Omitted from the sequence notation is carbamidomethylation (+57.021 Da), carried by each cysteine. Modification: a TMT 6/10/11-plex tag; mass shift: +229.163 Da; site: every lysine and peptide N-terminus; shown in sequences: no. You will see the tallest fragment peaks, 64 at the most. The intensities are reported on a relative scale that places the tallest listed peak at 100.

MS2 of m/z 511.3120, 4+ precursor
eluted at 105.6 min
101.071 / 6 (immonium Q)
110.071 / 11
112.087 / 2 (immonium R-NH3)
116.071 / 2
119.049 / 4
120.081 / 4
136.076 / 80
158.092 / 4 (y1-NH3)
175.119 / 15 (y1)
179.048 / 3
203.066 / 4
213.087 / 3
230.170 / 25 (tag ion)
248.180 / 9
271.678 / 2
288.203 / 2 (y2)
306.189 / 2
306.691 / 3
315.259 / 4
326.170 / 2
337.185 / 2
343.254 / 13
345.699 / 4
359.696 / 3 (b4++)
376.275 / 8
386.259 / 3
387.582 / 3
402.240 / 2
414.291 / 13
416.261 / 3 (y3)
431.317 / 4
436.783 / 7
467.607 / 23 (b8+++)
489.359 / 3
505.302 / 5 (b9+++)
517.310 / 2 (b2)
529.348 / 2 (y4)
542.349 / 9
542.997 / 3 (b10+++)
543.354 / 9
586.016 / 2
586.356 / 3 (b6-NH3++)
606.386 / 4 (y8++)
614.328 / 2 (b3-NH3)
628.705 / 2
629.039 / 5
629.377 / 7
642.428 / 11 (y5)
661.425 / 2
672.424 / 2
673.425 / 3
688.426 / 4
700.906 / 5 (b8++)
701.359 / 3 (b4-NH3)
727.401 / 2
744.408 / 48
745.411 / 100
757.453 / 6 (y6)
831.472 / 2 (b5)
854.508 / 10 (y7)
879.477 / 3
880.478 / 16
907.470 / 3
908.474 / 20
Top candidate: RMNSIKPDLIQLR
ID confidence: very high
Mods: only the fixed ones | Elemental formula: C84[13C]8H162N24[15N]2O23S | Monoisotopic mass: 2041.2236 Da | Error: -2.3 ppm | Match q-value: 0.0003 | Source protein: Phosphatidylinositol 3-kinase regulatory subunit alpha (Pik3r1, P26450) | Position in protein: 562-574 | Protein's organism: Mus musculus

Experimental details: Organism(s): Mus musculus. Lysis in urea, Lys-C/trypsin digestion, TMT10plex labelling, pooled, basic pH reverse-phase fractionation into 18 fractions, nanoLC-MS/MS on Q Exactive Plus, data-dependent acquisition. The digesting enzyme was trypsin. The fragments were produced by HCD.